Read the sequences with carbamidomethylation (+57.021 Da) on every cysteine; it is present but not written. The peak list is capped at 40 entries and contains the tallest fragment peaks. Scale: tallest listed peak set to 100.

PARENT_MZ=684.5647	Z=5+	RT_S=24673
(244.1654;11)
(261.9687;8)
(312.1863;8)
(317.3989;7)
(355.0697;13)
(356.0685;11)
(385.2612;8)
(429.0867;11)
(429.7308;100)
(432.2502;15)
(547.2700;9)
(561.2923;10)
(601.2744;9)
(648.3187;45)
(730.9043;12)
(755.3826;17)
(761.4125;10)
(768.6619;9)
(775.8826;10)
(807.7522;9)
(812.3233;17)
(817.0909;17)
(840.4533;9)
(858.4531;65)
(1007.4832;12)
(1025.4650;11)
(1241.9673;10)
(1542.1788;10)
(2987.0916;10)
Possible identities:
  GKDTGVDDTVALGIHAIKDLEDLAIPLTDTSPK	0.90
Molecular formula: C149H248N38O53; Theoretical neutral mass: 3417.7879 Da; Explained intensity: 50%; Bonds covered: 5 of 32; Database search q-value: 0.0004; Protein match: Alanine--tRNA ligase (TRIADDRAFT_23916, B3RVT0); Measured neutral mass: 3417.787 Da; Residues whose order the peaks leave open: G1-D22, L23-I25, P26-L27, D29-S31, P32-K33
Peaks accounted for:
m/z 244.1654: y2
m/z 547.2700: y5
m/z 648.3187: y6
m/z 858.4531: y8
m/z 429.7308: y8 2+
m/z 755.3826: b22 3+

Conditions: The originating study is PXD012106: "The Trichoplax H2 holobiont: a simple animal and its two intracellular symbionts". Origin (species): Trichoplax sp. H2. Sample conditions: material: whole animals. Digestion protease: trypsin. Fragmentation was carried out by HCD, with Q Exactive as the instrument.